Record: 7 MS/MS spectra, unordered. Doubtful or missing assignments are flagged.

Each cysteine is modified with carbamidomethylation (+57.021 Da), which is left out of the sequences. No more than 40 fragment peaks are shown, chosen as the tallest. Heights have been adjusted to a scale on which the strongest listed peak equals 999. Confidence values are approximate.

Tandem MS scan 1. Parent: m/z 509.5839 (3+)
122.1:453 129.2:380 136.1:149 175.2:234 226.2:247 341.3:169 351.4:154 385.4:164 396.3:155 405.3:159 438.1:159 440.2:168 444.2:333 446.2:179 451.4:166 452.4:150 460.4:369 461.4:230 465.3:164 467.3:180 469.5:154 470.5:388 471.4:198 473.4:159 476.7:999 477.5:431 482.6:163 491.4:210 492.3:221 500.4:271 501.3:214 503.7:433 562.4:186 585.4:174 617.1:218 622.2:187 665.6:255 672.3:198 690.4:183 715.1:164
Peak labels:
- 175.2: y1 +R
- 385.4: y3 +PI
- 585.4: y5 +AE
- 672.3: y6 +S
- 405.3: y7²⁺ +H
- 492.3: b4
- 617.1: y11-H3PO4²⁺
- 491.4: b5-H3PO4
- 444.2: y12-H3PO4³⁺ or y11³⁺
- 665.6: y12-H3PO4²⁺ or y11²⁺
- 503.7: parent-H2O³⁺
Candidates, best first: {"VPKS(+79.97)PEHSAEPIR": "95%"}
From protein: Kinase D-interacting substrate of 220 kDa (KIDINS220, Q9ULH0) | Measured neutral mass: 1525.730 Da

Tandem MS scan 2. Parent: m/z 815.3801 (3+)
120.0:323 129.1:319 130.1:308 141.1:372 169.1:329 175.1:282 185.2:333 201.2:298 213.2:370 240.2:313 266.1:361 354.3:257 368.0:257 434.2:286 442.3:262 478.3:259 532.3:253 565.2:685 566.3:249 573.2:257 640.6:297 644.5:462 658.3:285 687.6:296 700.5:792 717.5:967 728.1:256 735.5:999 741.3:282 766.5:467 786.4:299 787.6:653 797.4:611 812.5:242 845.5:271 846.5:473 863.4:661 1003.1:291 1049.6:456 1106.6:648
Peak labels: nothing assigned
Candidates, best first: no reliable match
Measured neutral mass: 2443.118 Da

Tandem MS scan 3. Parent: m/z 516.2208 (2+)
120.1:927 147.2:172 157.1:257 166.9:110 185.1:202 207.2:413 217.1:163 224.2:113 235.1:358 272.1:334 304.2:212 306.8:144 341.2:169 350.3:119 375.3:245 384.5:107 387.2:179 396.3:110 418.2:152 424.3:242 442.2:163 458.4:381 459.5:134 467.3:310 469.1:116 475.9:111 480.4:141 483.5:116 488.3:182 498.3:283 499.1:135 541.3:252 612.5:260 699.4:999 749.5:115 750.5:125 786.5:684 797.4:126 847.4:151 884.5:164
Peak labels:
- 272.1: y2 +PR
- 458.4: y3 +W
- 797.4: y6 +SAT(+79.97)
- 884.5: y7 +S
- 235.1: b2 +FS
- 157.1: y1-H2O
- 541.3: y4-H3PO4
- 612.5: y5-H3PO4
- 306.8: y5-H3PO4²⁺
- 699.4: y6-H3PO4
- 350.3: y6-H3PO4²⁺
- 786.5: y7-H3PO4
- 217.1: b2-H2O
- 304.2: b3-H2O
- 375.3: b4-H2O
- 207.2: a2
- 467.3: parent-H3PO4²⁺
- 459.5: y3 iso1
Candidates, best first: {"FSSAT(+79.97)WPR": "95%"}
From protein: Microtubule-actin cross-linking factor 1, isoforms 6/7 (MACF1, O94854) | Measured neutral mass: 1030.427 Da

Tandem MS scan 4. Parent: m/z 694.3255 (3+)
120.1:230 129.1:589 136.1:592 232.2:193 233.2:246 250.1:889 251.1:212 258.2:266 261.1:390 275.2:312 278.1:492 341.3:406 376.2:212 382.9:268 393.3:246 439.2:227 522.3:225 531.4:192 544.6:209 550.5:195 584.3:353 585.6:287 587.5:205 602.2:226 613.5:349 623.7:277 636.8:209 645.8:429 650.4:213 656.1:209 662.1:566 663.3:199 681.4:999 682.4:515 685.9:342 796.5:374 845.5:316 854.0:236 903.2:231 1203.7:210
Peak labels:
- 275.2: y2 +QK
- 584.3: y5 +PPD
- 681.4: y6 +P
- 341.3: y6²⁺
- 1203.7: y10
- 796.5: y13²⁺ +YKP
- 278.1: b2 +NY
- 393.3: b3 +D
- 129.1: y1-H2O
- 258.2: y2-NH3
- 382.9: y7-H3PO4²⁺
- 439.2: y8-H3PO4²⁺
- 261.1: b2-NH3
- 376.2: b3-NH3
- 250.1: a2
- 662.1: parent-H3PO4³⁺
- 136.1: Y immonium
- 682.4: y6 iso1
Candidates, best first: {"NYDPYKPLDIT(+79.97)PPPDQK": "98%"}
From protein: Protein mono-ADP-ribosyltransferase PARP4 (PARP4, Q9UKK3) | Measured neutral mass: 2079.955 Da

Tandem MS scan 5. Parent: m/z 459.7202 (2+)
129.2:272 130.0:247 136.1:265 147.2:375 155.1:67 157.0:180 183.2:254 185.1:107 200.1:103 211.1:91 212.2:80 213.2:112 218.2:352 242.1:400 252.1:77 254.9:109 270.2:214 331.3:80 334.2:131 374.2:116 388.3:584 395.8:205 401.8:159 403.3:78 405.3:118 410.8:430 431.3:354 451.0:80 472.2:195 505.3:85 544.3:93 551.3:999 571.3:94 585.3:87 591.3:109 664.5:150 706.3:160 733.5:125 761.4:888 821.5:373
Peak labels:
- 147.2: y1 +K
- 218.2: y2 +A
- 331.3: y3 +I
- 388.3: y4 +G
- 551.3: y5 +Y
- 664.5: y6 +L
- 129.2: y1-H2O
- 200.1: y2-H2O
- 733.5: y7-H2O
- 157.0: b2-H3PO4
- 270.2: b3-H3PO4
- 410.8: parent-H3PO4²⁺
- 451.0: parent-H2O²⁺
- 136.1: Y immonium
Candidates, best first: {"S(+79.97)SLYGIAK": "55%", "SS(+79.97)LYGIAK": "45%"}
Same sequence; the site is what is uncertain.
From protein: DENN domain-containing protein 4C (DENND4C, Q5VZ89) | Measured neutral mass: 917.426 Da

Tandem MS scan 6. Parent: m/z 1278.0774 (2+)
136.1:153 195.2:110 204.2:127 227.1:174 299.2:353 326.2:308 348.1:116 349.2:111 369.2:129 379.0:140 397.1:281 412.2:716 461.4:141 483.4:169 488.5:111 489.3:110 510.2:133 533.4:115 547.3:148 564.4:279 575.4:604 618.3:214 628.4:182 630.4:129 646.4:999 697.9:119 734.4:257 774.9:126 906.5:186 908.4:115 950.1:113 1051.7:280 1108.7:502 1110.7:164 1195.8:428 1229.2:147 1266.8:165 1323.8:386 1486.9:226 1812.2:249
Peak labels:
- 564.4: y5
- 734.4: y7 +GI
- 1051.7: y10 +PGY
- 1108.7: y11 +G
- 1195.8: y12 +S
- 1266.8: y13 +A
- 1323.8: y14 +G
- 1486.9: y15 +Y
- 1812.2: y18 +PEV
- 906.5: y18²⁺
- 326.2: b3 +ST(+79.97)G
- 397.1: b4 +A
- 510.2: b5 +L
- 547.3: y5-NH3
- 299.2: b4-H3PO4
- 412.2: b5-H3PO4
- 575.4: b6-H3PO4
- 646.4: b7-H3PO4
- 369.2: a4
- 1229.2: parent-H3PO4²⁺
- 136.1: Y immonium
Candidates, best first: {"ST(+79.97)GALYAPEVYGASGPGYGISQSSR": "65%", "S(+79.97)TGALYAPEVYGASGPGYGISQSSR": "35%"}
Same sequence; the site is what is uncertain.
From protein: CLIP-associating protein 2 (CLASP2, O75122) | Measured neutral mass: 2554.140 Da

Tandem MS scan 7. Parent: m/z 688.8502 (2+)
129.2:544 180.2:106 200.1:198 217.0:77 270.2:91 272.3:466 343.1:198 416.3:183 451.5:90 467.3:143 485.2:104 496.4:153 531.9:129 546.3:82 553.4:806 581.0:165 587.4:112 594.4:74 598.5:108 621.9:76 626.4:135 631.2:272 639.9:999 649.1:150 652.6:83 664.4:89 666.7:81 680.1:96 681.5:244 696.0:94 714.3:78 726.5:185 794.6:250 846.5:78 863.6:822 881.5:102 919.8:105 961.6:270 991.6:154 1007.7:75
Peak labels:
- 272.3: y2 +PR
- 553.4: y5 +PLA
- 681.5: y6 +Q
- 794.6: y7 +L
- 961.6: y8 +S(+79.97)
- 581.0: y10²⁺ +AK
- 217.0: b2 +DT
- 416.3: b4 +AK
- 664.4: y6-NH3
- 863.6: y8-H3PO4
- 991.6: y9-H3PO4
- 496.4: y9-H3PO4²⁺
- 531.9: y10-H3PO4²⁺
- 270.2: b3-H2O
- 485.2: b5-H3PO4
- 598.5: b6-H3PO4
- 726.5: b7-H3PO4
- 1007.7: b10-H3PO4
- 639.9: parent-H3PO4²⁺
- 680.1: parent-H2O²⁺
Candidates, best first: {"DTAKS(+79.97)LQPLAPR": "99%"}
From protein: Major vault protein (MVP, Q14764) | Measured neutral mass: 1375.686 Da

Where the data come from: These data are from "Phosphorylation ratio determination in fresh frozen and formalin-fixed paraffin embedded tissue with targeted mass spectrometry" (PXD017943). The sample was sourced from Homo sapiens. Measurements were performed with Orbitrap Fusion Lumos as the instrument. Fragments were measured at unit resolution, so match them within 0.5 m/z.